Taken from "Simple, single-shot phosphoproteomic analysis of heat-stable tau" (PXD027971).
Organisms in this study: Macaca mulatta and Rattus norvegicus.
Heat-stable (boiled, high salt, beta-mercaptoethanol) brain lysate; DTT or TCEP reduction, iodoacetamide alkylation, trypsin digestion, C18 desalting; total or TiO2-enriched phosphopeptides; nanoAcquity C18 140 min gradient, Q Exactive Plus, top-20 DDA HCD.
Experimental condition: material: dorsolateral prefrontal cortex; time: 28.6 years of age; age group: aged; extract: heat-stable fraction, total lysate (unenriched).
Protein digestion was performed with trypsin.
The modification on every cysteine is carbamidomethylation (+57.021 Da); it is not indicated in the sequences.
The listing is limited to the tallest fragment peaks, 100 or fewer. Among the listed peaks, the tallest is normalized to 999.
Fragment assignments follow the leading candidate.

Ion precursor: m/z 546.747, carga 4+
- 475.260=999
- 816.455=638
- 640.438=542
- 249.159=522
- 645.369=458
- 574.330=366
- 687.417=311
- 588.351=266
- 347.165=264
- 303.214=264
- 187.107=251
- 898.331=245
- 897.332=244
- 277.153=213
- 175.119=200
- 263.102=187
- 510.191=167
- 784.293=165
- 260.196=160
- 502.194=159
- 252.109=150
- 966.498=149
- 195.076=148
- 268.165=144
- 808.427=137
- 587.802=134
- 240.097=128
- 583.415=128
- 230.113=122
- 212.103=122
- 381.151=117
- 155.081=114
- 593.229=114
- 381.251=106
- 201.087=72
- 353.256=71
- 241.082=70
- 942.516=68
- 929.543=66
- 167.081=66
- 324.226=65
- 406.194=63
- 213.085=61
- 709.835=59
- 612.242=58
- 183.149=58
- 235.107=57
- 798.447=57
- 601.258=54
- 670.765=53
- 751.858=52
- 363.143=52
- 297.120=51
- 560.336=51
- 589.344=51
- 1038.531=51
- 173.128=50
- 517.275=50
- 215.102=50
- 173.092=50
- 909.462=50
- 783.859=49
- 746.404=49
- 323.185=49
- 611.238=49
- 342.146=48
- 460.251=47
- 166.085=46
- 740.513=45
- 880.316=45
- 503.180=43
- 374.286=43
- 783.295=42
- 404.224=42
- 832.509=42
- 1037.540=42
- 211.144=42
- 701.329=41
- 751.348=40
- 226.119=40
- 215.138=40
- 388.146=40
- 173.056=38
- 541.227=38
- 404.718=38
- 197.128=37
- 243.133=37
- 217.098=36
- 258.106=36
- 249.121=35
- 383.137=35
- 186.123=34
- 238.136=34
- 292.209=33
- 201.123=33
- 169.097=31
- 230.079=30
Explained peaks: a2 (230.113), y4^2 (238.136), b2-H2O (240.097), b2-NH3 (241.082), b2 (258.106), y2 (303.214), y6^2 (323.185), b3-NH3 (388.146), y7^2 (404.718), y4 (475.260), b4-H2O (502.194), b4-NH3 (503.180), y11^2 (587.802), y5 (588.351), b5-H2O (601.258), y6 (645.369), y13-NH3^2 (701.329), y13^2 (709.835), y7 (808.427), y8 (909.462), y9 (966.498), y10 (1037.540)
ID: QEFDVM[Oxidation]EDHAGTYGLGDRK, probability 0.99
Modifications: oxidation on M6
Monoisotopic mass: 2182.9589 Da
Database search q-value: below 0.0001
Neutral mass: 2182.959 Da
Residues the ladder does not order: Q1-E2, F3-M6, E7-D8, G16-D17, R18-K19
Apparently also in the isolation window: HNEETGDNVGPLIIK (3+, m/z 545.95): b2 (252.109), y2 (260.196), b3 (381.151), b4 (510.191), y5 (583.415), b5 (611.238), y6 (640.438), b8 (897.332)